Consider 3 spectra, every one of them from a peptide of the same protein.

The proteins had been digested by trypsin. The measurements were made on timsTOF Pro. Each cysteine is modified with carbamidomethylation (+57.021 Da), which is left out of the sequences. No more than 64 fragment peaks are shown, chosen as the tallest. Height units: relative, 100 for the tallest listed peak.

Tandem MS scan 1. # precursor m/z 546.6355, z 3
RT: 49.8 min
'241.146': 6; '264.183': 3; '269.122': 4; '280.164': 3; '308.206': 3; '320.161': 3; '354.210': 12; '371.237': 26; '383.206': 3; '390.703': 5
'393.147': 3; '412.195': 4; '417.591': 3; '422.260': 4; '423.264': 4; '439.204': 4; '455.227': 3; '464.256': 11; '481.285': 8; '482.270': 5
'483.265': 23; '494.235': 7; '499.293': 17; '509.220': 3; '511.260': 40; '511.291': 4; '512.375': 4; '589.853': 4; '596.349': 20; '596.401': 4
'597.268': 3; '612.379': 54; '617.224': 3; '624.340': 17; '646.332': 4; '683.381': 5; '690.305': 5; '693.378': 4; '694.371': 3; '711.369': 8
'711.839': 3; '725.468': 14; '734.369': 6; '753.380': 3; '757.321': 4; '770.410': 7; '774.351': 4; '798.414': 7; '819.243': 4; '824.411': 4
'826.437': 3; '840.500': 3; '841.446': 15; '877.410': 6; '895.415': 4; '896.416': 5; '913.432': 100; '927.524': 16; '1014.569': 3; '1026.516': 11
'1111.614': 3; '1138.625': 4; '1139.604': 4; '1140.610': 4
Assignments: y_3+ +PVR = 371.237 | y_4+ +Q = 499.293 | y_5+ +L = 612.379 | y_6+ +L = 725.468 | y_7+ +D = 840.500 | y_8+ +S = 927.524 | y_8++ = 464.256 | y_9+ +S = 1014.569 | b_5+ = 511.260 | b_6+ +I = 624.340 | b_7+ +S = 711.369 | b_8+ +S = 798.414 | b_9+ +D = 913.432 | b_10+ +L = 1026.516 | b_11+ +L = 1139.604 | y_3-NH3+ = 354.210 | y_4-H2O+ = 481.285 | y_4-NH3+ = 482.270 | b_5-NH3+ = 494.235 | b_7-H2O+ = 693.378 | b_8-H2O++ = 390.703 | b_9-H2O+ = 895.415 | b_9-NH3+ = 896.416 | a_5+ = 483.265 | a_6+ = 596.349 | a_7+ = 683.381 | a_8+ = 770.410 | b_11+ iso1 = 1140.610
Best match: RPGAEISSDLLQPVR (prob. 0.99)

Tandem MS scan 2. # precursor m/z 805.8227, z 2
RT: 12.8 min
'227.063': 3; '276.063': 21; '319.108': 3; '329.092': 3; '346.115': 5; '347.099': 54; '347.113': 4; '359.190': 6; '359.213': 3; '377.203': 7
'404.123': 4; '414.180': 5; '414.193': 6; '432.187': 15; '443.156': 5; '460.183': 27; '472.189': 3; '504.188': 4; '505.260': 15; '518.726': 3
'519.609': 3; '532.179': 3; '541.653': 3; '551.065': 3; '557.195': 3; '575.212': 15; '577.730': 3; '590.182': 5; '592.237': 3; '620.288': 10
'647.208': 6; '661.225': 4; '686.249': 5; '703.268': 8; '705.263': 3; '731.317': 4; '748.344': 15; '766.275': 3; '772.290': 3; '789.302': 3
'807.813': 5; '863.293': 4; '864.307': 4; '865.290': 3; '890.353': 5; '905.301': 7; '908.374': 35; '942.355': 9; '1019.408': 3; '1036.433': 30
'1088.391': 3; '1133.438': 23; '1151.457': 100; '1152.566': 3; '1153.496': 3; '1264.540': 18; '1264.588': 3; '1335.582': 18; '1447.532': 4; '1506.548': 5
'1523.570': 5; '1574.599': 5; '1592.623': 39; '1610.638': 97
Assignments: y_3+ +ETK = 377.203 | y_4+ +Q = 505.260 | y_5+ +D = 620.288 | y_6+ +Q = 748.344 | y_7+ +C = 908.374 | y_8+ +Q = 1036.433 | y_8++ = 518.726 | y_9+ +D = 1151.457 | y_10+ +I = 1264.540 | y_11+ +A = 1335.582 | b_2+ +CD = 276.063 | b_3+ +A = 347.099 | b_4+ +I = 460.183 | b_5+ +D = 575.212 | b_6+ +Q = 703.268 | b_7+ +C = 863.293 | y_3-H2O+ = 359.190 | y_6-NH3+ = 731.317 | y_7-H2O+ = 890.353 | y_8-NH3+ = 1019.408 | y_9-H2O+ = 1133.438 | b_3-H2O+ = 329.092 | b_5-H2O+ = 557.195 | b_6-NH3+ = 686.249 | a_3+ = 319.108 | a_4+ = 432.187 | prec+ = 1610.638 | int DQC = 404.123 | int DQCQ = 532.179
Best match: CDAIDQCQDQETK (prob. 0.99)

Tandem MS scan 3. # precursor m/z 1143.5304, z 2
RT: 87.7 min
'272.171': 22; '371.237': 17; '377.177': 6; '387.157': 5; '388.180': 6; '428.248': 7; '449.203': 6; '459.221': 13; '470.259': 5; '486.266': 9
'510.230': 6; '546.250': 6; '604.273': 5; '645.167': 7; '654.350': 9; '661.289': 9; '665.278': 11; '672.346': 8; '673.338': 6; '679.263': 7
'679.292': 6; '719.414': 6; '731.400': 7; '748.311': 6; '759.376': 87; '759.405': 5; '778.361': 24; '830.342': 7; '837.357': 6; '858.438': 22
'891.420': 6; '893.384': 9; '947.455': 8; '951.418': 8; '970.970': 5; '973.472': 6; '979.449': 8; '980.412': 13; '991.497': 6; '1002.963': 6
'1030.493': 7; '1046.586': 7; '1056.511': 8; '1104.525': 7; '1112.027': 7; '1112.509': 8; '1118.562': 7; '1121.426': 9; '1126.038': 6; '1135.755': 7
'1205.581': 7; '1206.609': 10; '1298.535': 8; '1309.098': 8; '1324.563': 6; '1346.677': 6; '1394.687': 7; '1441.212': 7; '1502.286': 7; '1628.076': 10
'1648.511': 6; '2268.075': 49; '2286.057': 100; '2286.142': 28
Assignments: y_2+ +PR = 272.171 | y_3+ +V = 371.237 | y_4+ +D = 486.266 | y_5+ +W = 672.346 | y_6+ +S = 759.376 | y_7+ +V = 858.438 | y_9+ +M[+15.9949]L = 1118.562 | y_10+ +S = 1205.581 | b_6+ = 679.292 | b_7+ +V = 778.361 | b_8+ +D = 893.384 | b_9+ +S = 980.412 | b_4-H2O+ = 459.221 | b_5-H2O+ = 546.250 | b_6-H2O+ = 661.289 | prec+ = 2286.057 | int FSDV = 449.203
Best match: DLTFSDVDSTSM[+15.9949]LVSWDVPR (prob. 0.99)

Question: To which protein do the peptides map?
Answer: Fibronectin (LOC113044581, A0A6P6JME4, Carassius auratus).